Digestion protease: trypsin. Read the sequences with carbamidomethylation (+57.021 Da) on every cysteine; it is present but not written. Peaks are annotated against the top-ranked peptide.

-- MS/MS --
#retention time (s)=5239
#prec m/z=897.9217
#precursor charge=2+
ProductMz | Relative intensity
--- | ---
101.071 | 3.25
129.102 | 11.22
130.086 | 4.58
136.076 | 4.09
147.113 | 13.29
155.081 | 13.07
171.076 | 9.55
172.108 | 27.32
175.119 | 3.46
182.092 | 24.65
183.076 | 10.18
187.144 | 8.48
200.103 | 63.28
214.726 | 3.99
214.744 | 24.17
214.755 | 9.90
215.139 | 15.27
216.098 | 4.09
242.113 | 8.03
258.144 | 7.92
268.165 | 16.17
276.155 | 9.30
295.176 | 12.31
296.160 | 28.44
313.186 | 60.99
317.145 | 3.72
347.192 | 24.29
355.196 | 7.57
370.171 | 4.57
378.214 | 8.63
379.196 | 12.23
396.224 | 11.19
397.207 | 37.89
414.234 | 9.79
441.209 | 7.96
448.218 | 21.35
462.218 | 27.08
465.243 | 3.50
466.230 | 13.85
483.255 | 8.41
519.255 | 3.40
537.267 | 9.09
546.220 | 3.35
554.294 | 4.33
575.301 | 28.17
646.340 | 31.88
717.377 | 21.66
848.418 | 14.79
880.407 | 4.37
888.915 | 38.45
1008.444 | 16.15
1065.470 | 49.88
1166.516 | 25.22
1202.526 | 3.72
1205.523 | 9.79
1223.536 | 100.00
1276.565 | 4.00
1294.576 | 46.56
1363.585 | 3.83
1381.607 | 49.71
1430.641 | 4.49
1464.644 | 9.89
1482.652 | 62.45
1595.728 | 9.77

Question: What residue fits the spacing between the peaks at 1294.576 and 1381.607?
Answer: The residue mass of serine (S) is 87.032, which matches the gap of 87.031.

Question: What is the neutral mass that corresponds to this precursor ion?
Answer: 1793.829 Da, found by subtracting 1.00728 from the m/z and multiplying the difference by 2.

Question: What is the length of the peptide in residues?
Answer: It has 18 residues.

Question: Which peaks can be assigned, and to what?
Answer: 147.113 = y1 | 276.155 = y2 | 347.192 = y3 | 462.218 = y4 | 575.301 = y5 | 646.340 = y6 | 717.377 = y7 | 848.418 = y8 | 1008.444 = y9 | 1065.470 = y10 | 1166.516 = y11 | 1223.536 = y12 | 1294.576 = y13 | 1381.607 = y14 | 1482.652 = y15 | 1595.728 = y16 | 200.103 = b2 | 313.186 = b3 | 414.234 = b4 | 129.102 = y1-18 | 130.086 = y1-17 | 258.144 = y2-18 | 1205.523 = y12-18 | 1276.565 = y13-18 | 1363.585 = y14-18 | 1464.644 = y15-18 | 182.092 = b2-18 | 183.076 = b2-17 | 295.176 = b3-18 | 296.160 = b3-17 | 396.224 = b4-18 | 397.207 = b4-17 | 483.255 = b5-18 | 554.294 = b6-18 | 1202.526 = b13-18 | 1430.641 = b15-18 | 101.071 = a1 | 172.108 = a2 | 888.915 = precursor-18^2+ | 187.144 = int(IT-28) | 215.139 = int(IT) | 216.098 = int(SAG) | 317.145 = int(TSAG)

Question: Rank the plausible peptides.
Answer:
1. QAITSAGTGCMAALDAEK, probability 99%

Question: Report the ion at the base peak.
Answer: Ion: y12. m/z: 1223.536. Corresponds to the last 12 residues (GTGCMAALDAEK), charge 1+.

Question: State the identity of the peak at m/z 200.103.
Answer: The peak at m/z 200.103 is b2: the first 2 residues (QA), charge 1+.

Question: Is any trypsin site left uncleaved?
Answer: It has none.

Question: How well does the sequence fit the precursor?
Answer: Against the calculated m/z of 897.9217, the error is 0.0 ppm.